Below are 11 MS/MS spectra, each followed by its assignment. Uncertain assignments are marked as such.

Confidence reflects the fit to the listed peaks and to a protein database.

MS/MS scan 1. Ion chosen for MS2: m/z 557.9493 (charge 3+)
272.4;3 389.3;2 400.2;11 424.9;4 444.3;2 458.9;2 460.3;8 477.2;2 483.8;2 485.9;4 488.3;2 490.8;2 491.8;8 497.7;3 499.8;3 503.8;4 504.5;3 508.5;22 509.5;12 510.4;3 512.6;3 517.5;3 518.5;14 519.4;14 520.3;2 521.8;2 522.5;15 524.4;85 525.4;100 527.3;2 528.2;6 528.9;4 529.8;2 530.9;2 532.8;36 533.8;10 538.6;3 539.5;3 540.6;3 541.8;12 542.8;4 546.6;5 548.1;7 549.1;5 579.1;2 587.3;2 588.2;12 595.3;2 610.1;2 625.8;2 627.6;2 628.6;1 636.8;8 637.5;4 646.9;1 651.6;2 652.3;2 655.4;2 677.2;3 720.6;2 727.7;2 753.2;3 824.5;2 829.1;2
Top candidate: RKDPLTHASNS(+79.97)LPR [85%]; RKDPLTHAS(+79.97)NSLPR [5%]
These differ only in where the modification sits.
Ion assignments under the best match: b3 at 400.2 | b8^2 at 460.3 | parent-98^3 at 525.4 | y10^2 or y11-98^2 at 588.2 | b11-98^2 at 595.3 | y11^2 at 636.8 | y6-98 at 655.4 | y6 at 753.2

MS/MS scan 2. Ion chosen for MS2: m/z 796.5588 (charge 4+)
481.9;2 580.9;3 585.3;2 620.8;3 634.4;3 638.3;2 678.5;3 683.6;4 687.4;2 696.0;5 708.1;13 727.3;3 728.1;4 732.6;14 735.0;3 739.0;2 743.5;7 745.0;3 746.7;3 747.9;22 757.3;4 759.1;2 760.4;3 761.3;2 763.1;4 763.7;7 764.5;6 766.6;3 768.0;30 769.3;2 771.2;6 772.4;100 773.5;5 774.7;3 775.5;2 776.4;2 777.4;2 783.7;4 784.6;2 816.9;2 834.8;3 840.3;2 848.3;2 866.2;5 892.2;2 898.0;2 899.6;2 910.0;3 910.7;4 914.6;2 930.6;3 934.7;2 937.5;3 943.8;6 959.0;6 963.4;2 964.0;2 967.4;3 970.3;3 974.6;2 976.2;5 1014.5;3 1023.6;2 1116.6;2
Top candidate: WAHDKFS(+79.97)GEEGEIEDDES(+79.97)GTENREEK [75%]; WAHDKFS(+79.97)GEEGEIEDDESGT(+79.97)ENREEK [20%]
These differ only in where the modification sits.
Ion assignments under the best match: b10-98^2 at 585.3 | b13-98^2 at 735.0 | y20-98^3 at 768.0 | parent-98^4 at 772.4

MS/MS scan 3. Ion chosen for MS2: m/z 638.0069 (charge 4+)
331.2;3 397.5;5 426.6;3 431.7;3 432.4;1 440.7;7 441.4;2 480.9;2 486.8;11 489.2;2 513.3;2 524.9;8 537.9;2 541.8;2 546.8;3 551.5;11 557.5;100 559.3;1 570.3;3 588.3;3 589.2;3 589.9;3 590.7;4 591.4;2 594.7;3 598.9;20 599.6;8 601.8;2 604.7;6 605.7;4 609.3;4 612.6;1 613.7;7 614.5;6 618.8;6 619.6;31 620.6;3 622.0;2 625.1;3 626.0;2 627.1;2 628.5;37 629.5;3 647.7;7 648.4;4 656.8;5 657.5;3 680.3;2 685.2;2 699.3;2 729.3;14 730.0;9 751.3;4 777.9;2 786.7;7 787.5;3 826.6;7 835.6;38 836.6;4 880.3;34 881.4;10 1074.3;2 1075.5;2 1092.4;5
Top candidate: SYHEAYEPDYGGGYS(+79.97)PSYDRR [95%]
Ion assignments: y2 at 331.2 | y12^3 at 486.8 | y13^3 or y14-98^3 at 524.9 | y9-98^2 at 541.8 | y14-18^3 at 551.5 | y14^3 at 557.5 | b5 at 588.3 | y11-98^2 at 598.9 | y4 at 609.3 | y10^2 at 619.6 | b10^2 at 628.5 | b11^2 at 656.8 | y12^2 at 729.3 | b6 at 751.3 | y14^2 at 835.6 | b7 at 880.3 | b7 iso1 at 881.4 | b9 at 1092.4

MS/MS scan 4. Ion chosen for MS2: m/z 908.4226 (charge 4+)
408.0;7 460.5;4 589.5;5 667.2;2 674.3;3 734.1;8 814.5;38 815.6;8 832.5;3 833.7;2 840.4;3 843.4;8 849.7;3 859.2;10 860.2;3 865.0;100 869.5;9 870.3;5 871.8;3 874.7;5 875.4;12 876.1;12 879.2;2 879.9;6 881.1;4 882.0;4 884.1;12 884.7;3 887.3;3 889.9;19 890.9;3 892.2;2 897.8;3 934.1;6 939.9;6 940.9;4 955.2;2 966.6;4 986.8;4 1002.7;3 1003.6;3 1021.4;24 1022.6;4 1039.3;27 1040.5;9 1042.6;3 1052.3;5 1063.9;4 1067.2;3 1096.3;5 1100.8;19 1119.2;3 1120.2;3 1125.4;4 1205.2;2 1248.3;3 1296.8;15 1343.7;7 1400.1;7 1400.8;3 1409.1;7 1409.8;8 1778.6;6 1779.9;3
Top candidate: EKSPPDQSAVPNT(+79.97)PPST(+79.97)PVKLEEDLPQEPTSR [40%]; EKSPPDQSAVPNT(+79.97)PPS(+79.97)TPVKLEEDLPQEPTSR [20%]; EKS(+79.97)PPDQSAVPNTPPST(+79.97)PVKLEEDLPQEPTSR [15%]; EKS(+79.97)PPDQSAVPNTPPS(+79.97)TPVKLEEDLPQEPTSR [5%]
These differ only in where the modification sits.
Ion assignments under the best match: y7^2 at 408.0 | y4 at 460.5 | y5 at 589.5 | y19^3 or b20-18^3 at 734.1 | y7 at 814.5 | y7 iso1 at 815.6 | y22^3 at 865.0 | b8 at 869.5 | b8 iso1 at 870.3 | parent-98^4 at 884.1 | b10-18 at 1021.4 | b10 at 1039.3 | b10 iso1 at 1040.5 | y9 at 1042.6 | y19^2 or b20-18^2 at 1100.8 | y22^2 at 1296.8

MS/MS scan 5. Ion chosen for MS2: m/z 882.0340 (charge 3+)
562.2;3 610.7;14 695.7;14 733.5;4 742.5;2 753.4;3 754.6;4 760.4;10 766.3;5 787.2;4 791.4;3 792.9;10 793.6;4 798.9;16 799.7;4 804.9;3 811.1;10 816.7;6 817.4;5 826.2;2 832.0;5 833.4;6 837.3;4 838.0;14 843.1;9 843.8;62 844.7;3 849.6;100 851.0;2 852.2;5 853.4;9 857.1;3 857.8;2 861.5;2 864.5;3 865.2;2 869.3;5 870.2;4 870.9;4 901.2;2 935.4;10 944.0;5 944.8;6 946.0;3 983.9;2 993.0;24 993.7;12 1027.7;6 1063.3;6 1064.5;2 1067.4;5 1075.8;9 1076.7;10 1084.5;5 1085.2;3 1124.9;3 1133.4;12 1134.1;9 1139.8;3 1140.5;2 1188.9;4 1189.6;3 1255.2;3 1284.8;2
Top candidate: SYQNS(+79.97)PSS(+79.97)EDGIRPLPEYSTEK [70%]; SYQNS(+79.97)PS(+79.97)SEDGIRPLPEYSTEK [30%]
These differ only in where the modification sits.
Ion assignments under the best match: b5-98 at 562.2 | y10^2 at 610.7 | y12^2 at 695.7 | b13-98^2 at 742.5 | y20^3 at 798.9 | y14^2 at 817.4 | b7-18 at 826.2 | parent-98^3 at 849.6 | y7 at 853.4 | y17-98^2 at 944.0 | y17^2 at 993.0 | y18-98^2 at 1027.7 | y18^2 at 1076.7 | y19-98^2 at 1084.5 | y19^2 at 1133.4 | b9 at 1140.5 | b10 at 1255.2

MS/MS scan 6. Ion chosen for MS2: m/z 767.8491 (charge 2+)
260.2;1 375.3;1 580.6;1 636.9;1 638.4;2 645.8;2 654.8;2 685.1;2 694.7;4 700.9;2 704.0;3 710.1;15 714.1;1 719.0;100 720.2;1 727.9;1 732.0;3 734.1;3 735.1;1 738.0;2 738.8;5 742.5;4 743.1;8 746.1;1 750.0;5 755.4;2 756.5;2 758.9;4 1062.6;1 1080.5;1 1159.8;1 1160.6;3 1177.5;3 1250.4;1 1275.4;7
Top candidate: RKSS(+79.97)FSNSADDIK [25%]; RKSSFS(+79.97)NSADDIK [25%]; RKS(+79.97)SFSNSADDIK [20%]; RKSSFSNS(+79.97)ADDIK [20%]
These differ only in where the modification sits.
Ion assignments under the best match: y2 at 260.2 | y3 at 375.3 | b11^2 at 638.4 | b12-98^2 at 645.8 | parent-98^2 at 719.0 | b6-18 at 755.4 | b6-17 at 756.5 | parent-18^2 at 758.9 | b10-98 at 1062.6 | b10 at 1160.6 | b11-98 at 1177.5 | b11 at 1275.4

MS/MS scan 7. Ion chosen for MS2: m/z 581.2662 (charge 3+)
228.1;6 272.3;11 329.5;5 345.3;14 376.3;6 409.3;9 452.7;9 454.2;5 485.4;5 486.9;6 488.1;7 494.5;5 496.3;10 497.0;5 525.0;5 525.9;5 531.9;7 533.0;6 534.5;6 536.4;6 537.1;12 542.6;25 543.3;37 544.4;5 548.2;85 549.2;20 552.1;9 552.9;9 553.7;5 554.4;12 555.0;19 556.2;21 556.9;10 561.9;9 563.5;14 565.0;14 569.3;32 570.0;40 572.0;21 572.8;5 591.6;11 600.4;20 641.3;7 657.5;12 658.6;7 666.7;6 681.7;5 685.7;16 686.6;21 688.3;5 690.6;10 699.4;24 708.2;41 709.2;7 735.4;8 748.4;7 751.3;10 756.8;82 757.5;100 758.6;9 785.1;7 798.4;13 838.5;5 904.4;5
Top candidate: KLGSS(+79.97)PTSSC(+57.02)NPTPTK [70%]; KLGS(+79.97)SPTSSC(+57.02)NPTPTK [25%]
These differ only in where the modification sits.
Ion assignments under the best match: b5-98^2 at 228.1 | y5^2 at 272.3 | y3 at 345.3 | b7^2 at 376.3 | y7^2 at 409.3 | y8^2 at 452.7 | b10-98^2 at 494.5 | y9^2 at 496.3 | y5 or b10^2 at 543.3 | b11^2 at 600.4 | y6 at 657.5 | y6 iso1 at 658.6 | b13-18^2 at 690.6 | b7 or y14^2 at 751.3 | b15^2 or y15-18^2 at 798.4 | b8 at 838.5 | y8 at 904.4

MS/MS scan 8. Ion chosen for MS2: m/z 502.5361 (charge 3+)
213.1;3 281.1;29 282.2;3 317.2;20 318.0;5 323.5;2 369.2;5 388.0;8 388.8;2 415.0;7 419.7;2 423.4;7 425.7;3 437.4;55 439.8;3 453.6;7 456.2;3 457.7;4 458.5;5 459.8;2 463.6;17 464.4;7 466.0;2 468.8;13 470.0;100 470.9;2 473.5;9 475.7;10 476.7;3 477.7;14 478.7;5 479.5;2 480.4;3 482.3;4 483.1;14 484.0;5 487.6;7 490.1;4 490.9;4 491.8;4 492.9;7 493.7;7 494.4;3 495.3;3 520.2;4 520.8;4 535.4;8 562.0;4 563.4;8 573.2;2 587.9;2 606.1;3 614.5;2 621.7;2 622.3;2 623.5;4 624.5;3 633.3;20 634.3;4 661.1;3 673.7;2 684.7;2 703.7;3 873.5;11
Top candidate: ARHDT(+79.97)PDPS(+79.97)PPR [90%]
Ion assignments: y5^2 at 317.2 | y3 at 369.2 | b7-98^2 at 388.0 | b7^2 at 437.4 | parent-98^3 at 470.0 | b9-98^2 at 520.2 | y5-98 at 535.4 | b5-98 at 563.4 | y5 at 633.3 | y5 iso1 at 634.3 | b5 at 661.1 | b7 at 873.5

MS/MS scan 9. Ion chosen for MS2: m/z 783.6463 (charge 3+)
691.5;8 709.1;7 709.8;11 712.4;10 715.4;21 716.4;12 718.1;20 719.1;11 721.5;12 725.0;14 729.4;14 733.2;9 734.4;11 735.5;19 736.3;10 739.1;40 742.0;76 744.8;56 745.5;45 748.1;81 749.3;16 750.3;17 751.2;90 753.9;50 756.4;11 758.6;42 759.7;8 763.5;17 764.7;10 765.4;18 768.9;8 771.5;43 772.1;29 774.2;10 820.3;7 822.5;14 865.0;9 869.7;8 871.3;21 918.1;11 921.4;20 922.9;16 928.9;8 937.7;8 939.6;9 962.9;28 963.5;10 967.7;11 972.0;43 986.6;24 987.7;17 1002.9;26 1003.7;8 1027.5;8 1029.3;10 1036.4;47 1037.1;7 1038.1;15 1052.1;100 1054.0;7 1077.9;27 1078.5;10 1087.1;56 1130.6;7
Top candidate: FSHSYLSDS(+79.97)DT(+79.97)EAKLTETSA [35%]; FSHSYLS(+79.97)DS(+79.97)DTEAKLTETSA [25%]; FSHSYLS(+79.97)DSDT(+79.97)EAKLTETSA [10%]; FSHS(+79.97)YLS(+79.97)DSDTEAKLTETSA [5%]
These differ only in where the modification sits.
Ion assignments under the best match: parent-98^3 at 751.2 | b12^2 at 765.4 | y8 at 820.3 | b15^2 at 921.4 | b16-98^2 at 922.9 | b16^2 at 972.0 | b17^2 at 1036.4 | b18-98^2 at 1038.1 | b18^2 at 1087.1

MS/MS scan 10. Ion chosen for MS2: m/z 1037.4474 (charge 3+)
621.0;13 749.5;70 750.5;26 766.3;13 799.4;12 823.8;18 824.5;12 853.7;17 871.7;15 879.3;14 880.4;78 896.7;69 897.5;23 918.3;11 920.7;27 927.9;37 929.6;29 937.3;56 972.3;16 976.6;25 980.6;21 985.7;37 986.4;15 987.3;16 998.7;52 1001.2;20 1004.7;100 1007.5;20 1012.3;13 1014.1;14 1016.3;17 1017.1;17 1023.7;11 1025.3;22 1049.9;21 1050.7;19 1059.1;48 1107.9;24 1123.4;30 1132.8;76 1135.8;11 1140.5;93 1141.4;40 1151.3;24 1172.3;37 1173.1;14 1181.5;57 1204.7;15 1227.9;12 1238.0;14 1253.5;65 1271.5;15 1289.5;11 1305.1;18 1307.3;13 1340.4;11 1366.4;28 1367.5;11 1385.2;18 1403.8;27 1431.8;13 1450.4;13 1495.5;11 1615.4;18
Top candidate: M(+15.99)KES(+79.97)ETFSDSS(+79.97)PIEIIDEFPTFVSAK [30%]; M(+15.99)KESETFS(+79.97)DSS(+79.97)PIEIIDEFPTFVSAK [15%]; M(+15.99)KESET(+79.97)FSDSS(+79.97)PIEIIDEFPTFVSAK [15%]; M(+15.99)KES(+79.97)ETFSDS(+79.97)SPIEIIDEFPTFVSAK [5%]
These differ only in where the modification sits.
Ion assignments under the best match: y7 at 749.5 | y7 iso1 at 750.5 | b13-18^2 at 799.4 | b14-98^2 at 823.8 | y15^2 at 853.7 | b15-98^2 at 880.4 | y8 at 896.7 | y8 iso1 at 897.5 | b15^2 at 929.6 | y16^2 or b16-98^2 at 937.3 | y17^2 at 980.6 | b16^2 at 985.7 | parent-98^3 at 1004.7 | y9-18 at 1007.5 | y9 at 1025.3 | b18-98^2 at 1059.1 | b18^2 at 1107.9 | b19-98^2 at 1132.8 | y10 at 1140.5 | y10 iso1 at 1141.4 | b9 at 1151.3 | b19^2 at 1181.5 | y11 at 1253.5 | b21-18^2 at 1271.5 | b11-98 at 1307.3 | b23^2 at 1403.8 | b13 at 1615.4

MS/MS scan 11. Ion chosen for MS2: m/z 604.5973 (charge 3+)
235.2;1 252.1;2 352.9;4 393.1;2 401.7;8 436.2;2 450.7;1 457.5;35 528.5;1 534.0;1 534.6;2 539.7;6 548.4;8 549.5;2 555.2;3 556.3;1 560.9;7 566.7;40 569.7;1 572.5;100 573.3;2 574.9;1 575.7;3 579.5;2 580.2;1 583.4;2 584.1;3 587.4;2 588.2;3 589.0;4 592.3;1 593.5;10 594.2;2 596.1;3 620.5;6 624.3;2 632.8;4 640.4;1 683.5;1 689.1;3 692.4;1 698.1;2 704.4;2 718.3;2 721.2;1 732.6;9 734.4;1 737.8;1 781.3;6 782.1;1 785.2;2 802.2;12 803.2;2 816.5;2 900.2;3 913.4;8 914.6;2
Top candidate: KIYS(+79.97)DEVLPT(+79.97)ADTTV [30%]; KIYS(+79.97)DEVLPTADTT(+79.97)V [15%]; KIYS(+79.97)DEVLPTADT(+79.97)TV [15%]
These differ only in where the modification sits.
Ion assignments under the best match: b6-98 at 718.3

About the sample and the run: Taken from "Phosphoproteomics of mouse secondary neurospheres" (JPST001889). Species sampled: Mus musculus. The digestion used trypsin. Instrument for these spectra: LTQ Orbitrap. Fragments were measured at unit resolution, so match them within 0.5 m/z.